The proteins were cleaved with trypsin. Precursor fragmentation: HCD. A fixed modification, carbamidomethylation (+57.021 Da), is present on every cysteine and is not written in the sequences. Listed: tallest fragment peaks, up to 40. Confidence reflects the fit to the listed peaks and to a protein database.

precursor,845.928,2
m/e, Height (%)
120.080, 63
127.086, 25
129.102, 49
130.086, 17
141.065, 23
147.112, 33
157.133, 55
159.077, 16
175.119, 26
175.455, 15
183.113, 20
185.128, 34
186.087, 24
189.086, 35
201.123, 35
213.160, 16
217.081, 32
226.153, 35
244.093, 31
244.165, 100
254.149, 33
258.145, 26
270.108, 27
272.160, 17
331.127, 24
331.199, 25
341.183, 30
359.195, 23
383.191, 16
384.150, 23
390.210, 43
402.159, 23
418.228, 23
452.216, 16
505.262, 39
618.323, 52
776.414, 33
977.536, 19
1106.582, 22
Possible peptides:
  IASENAESLSALSSSPK (0.99)
Formula: C70H119N19O29
Theoretical neutral mass: 1689.8421 Da
Order not fixed by the main ion series: I1-A2, E4-L9, S10-L12
Matched peaks:
- y1, 147.112
- y2, 244.165
- y3, 331.199
- y4, 418.228
- y5, 505.262
- y8, 776.414
- b2, 185.128
- b3, 272.160
- y1-H2O, 129.102
- y1-NH3, 130.086
- y2-H2O, 226.153
- b3-H2O, 254.149
- b4-H2O, 383.191
- a2, 157.133
- int. SEN, 331.127
- int. SLSA, 359.195
- int. ASEN, 402.159